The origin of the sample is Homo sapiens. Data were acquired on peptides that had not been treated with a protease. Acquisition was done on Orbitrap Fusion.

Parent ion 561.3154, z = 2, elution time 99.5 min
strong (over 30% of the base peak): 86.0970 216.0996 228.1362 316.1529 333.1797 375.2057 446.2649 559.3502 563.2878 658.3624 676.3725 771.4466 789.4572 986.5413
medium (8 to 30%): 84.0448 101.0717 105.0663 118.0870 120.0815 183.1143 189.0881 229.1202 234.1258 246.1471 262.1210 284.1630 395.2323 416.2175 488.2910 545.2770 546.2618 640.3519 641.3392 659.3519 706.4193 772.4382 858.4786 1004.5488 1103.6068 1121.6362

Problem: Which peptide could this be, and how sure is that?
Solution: STINFIISQV
Estimated confidence: 99%

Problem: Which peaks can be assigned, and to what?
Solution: 118.0870 y1 +V, 246.1471 y2 +Q, 333.1797 y3 +S, 446.2649 y4 +I, 559.3502 y5 +I, 706.4193 y6 +F, 189.0881 b2 +ST, 416.2175 b4 +IN, 563.2878 b5 +F, 676.3725 b6 +I, 789.4572 b7 +I, 1004.5488 b9 +SQ, 228.1362 y2-H2O, 229.1202 y2-NH3, 316.1529 y3-NH3, 284.1630 b3-H2O, 545.2770 b5-H2O, 546.2618 b5-NH3, 658.3624 b6-H2O, 659.3519 b6-NH3, 771.4466 b7-H2O, 858.4786 b8-H2O, 986.5413 b9-H2O, 1121.6362 precursor, 216.0996 int(SQ), 234.1258 int(NF-CO), 262.1210 int(NF), 375.2057 int(INF), 488.2910 int(INFI), 84.0448 imm(Q-NH3), 86.0970 imm(L/I), 101.0717 imm(Q), 120.0815 imm(F)

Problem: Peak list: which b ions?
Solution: b2, b4, b5, b6, b7 and b9.